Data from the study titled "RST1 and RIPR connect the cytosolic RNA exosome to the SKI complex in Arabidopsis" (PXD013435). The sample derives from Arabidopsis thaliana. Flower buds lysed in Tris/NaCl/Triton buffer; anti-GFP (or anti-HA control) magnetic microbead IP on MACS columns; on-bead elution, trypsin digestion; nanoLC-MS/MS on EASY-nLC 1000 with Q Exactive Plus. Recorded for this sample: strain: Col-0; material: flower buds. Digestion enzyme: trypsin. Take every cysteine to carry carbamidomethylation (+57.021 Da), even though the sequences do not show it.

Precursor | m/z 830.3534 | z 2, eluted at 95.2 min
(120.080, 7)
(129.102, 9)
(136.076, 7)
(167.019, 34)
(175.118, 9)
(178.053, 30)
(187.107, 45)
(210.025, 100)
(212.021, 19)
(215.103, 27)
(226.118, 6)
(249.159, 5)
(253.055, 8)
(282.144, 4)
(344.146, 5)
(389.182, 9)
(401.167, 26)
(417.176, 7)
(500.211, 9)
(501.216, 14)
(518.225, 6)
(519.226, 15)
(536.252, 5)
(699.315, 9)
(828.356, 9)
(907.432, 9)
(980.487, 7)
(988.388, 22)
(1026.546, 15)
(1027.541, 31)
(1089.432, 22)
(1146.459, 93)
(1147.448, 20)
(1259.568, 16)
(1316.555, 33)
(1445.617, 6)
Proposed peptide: DVEGLGTCEYTMER (99%)
Mass error: +0.4 ppm | Bonds covered: 10 of 13 | Neutral mass: 1658.692 Da | Order not fixed by the main ion series: D1-V2, T11-E13
Peak identities: 1146.46 y9; 187.11 a2; 1316.56 y11; 215.10 b2; 401.17 b4; 988.39 y7; 1089.43 y8; 519.23 y4-NH3; 175.12 y1; 699.32 y5; 828.36 y6; 136.08 imm Y; 1445.62 y12; 344.15 b3; 536.25 y4